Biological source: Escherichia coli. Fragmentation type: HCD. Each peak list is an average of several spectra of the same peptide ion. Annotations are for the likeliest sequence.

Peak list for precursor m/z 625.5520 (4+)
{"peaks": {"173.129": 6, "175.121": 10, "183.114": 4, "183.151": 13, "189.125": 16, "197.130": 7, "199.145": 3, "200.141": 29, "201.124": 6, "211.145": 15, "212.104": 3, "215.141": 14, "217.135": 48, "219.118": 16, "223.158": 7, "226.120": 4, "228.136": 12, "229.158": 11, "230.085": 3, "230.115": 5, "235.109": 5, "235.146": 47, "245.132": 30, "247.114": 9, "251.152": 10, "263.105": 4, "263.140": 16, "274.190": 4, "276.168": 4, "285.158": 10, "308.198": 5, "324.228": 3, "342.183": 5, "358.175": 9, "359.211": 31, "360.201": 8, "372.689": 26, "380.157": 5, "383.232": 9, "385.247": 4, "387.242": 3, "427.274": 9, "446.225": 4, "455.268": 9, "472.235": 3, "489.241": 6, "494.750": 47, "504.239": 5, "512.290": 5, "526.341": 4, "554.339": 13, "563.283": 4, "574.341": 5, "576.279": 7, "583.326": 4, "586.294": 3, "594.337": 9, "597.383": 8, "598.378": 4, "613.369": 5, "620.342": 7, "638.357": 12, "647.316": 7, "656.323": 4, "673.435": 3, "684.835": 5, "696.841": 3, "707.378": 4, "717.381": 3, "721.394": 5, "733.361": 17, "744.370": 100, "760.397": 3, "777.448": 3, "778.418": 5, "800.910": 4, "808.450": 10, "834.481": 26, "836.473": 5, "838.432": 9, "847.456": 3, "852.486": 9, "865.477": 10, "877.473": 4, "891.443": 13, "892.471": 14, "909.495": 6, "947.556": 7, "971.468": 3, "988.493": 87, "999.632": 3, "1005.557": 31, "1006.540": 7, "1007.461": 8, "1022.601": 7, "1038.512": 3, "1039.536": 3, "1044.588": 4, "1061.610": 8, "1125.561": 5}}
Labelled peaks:
y1 +R	175.121
y5	574.341
y6 +F	721.394
y8 +ST	909.495
y9 +E	1038.512
y10 +S	1125.561
y10^2	563.283
y11^2 +W	656.323
y12^2 +G	684.835
y13^2 +P	733.361
y13^3	489.241
y8-NH3	892.471
y11-H2O^2	647.316
Top hit: GLEPIYETMPGWSESTFGVKDR
Confidence: fairly confident
Mods: none | Elemental formula: C112H167N27O36S | Calculated monoisotopic mass: 2498.1788 Da | Share of listed intensity explained: 8%